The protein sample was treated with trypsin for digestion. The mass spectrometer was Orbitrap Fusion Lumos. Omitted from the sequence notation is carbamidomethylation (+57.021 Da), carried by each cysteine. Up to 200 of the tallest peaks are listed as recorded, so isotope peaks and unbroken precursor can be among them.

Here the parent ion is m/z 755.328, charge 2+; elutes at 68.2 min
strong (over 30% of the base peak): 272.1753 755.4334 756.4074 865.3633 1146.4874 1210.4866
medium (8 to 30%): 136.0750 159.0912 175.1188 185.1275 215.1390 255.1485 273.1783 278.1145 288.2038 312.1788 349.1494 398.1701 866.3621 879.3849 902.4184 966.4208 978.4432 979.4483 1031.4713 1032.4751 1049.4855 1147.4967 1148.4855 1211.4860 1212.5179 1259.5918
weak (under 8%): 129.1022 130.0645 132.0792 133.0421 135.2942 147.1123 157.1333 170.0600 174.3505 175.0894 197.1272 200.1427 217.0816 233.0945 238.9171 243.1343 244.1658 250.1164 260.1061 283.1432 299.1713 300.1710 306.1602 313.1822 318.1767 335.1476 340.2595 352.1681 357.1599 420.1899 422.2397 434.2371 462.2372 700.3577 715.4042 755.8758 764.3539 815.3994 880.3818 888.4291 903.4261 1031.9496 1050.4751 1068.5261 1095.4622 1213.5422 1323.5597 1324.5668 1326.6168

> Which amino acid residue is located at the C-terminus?
It is arginine (R).

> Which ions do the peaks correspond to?
imm. W at 159.0912, y1 at 175.1188, a2 at 272.1753, a2 iso1 at 273.1783, y2 at 288.2038, b2 at 300.1710, y6-CH4SO at 700.3577, y6 at 764.3539, y7 at 879.3849, y7 iso1 at 880.3818, y8-CH4SO at 902.4184, y8-CH4SO iso1 at 903.4261, y8 at 966.4208, y9 at 1095.4622, y10-CH4SO at 1146.4874, y10-CH4SO iso1 at 1147.4967, y10 at 1210.4866, y10 iso1 at 1211.4860, y11 at 1323.5597, y11 iso1 at 1324.5668

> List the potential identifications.
WLDESDAEM[Oxidation]ELR
Posterior probability: 0.99

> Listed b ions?
b2.

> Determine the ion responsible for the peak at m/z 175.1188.
The ion y1 accounts for m/z 175.1188: the last residue (R), charge 1+.

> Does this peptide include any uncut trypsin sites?
There are none.

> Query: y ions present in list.
y1, y2, y6, y7, y8, y9, y10 and y11.